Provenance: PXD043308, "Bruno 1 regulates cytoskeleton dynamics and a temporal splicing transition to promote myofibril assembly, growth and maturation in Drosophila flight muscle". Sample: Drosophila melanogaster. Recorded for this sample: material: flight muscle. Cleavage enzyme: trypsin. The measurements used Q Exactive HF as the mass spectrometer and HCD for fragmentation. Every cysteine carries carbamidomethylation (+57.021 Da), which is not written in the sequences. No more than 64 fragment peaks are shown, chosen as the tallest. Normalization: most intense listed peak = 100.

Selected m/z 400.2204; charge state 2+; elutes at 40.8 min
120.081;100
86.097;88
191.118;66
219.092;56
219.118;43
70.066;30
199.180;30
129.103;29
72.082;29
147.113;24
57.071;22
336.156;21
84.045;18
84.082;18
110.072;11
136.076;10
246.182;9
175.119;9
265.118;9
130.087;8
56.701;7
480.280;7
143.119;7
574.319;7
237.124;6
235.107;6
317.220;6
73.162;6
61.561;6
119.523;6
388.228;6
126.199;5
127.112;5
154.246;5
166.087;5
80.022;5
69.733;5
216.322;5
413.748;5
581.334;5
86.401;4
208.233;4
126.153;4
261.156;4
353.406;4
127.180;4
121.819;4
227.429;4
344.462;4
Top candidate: AFTYAVK (firm)
PTMs: none
Formula: C39H58N8O10
Theoretical neutral mass: 798.4276 Da
Explained intensity: 42%
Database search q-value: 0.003
Organism: Drosophila melanogaster
Precursor neutral mass: 798.426 Da
Residues the ladder does not order: A1-F2
Ion assignments: 147.113 (y1) | 246.182 (y2) | 317.220 (y3) | 480.280 (y4) | 581.334 (y5) | 129.103 (y1-H2O) | 130.087 (y1-NH3) | 191.118 (a2) | 336.156 (internal TYA) | 72.082 (imm V) | 84.082 (imm K-NH3) | 120.081 (imm F) | 136.076 (imm Y)